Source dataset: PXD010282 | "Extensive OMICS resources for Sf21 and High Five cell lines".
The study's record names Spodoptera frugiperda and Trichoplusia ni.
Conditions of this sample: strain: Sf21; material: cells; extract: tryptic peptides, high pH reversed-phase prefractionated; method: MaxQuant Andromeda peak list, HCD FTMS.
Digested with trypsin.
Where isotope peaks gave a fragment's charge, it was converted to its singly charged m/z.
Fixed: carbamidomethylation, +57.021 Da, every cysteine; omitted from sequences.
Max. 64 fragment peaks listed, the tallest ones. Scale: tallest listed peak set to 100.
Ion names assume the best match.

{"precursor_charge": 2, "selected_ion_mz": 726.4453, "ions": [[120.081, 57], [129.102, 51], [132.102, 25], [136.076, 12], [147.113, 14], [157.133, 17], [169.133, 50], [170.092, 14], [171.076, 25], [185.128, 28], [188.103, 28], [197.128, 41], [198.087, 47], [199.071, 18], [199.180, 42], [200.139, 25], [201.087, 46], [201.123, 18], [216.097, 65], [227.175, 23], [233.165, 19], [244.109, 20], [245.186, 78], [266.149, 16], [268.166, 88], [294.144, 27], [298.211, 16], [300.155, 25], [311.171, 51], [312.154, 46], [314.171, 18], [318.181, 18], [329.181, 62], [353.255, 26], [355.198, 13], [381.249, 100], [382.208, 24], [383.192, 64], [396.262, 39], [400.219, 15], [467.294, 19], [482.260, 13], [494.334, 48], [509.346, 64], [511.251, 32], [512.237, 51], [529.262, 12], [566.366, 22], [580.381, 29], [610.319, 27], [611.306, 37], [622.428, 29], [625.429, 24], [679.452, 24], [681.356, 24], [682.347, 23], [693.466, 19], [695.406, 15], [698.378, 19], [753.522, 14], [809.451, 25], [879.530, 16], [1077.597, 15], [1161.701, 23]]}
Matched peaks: {"132.102": "y1", "188.103": "a2", "198.087": "b2-H2O", "199.071": "b2-NH3", "216.097": "b2", "227.175": "y2-H2O", "245.186": "y2", "268.166": "int. PVA", "298.211": "int. ALL", "300.155": "int. AEV", "311.171": "b3-H2O", "312.154": "b3-NH3", "314.171": "int. LAE", "329.181": "b3", "381.249": "int. PVAL", "382.208": "b4-H2O", "383.192": "b4-NH3", "396.262": "int. VAKP", "400.219": "b4", "494.334": "int. PVALL", "511.251": "b5-H2O", "512.237": "b5-NH3", "529.262": "b5", "610.319": "b6-H2O", "611.306": "b6-NH3", "625.429": "y6", "681.356": "b7-H2O", "682.347": "b7-NH3", "753.522": "y7", "809.451": "b8-H2O", "1077.597": "b11-NH3"}
What it could be: {"QSLAEVAKPVALLI": "almost certain, 99%"}
Precursor mass error: +0.1 ppm | Bond coverage: 8 of 13 | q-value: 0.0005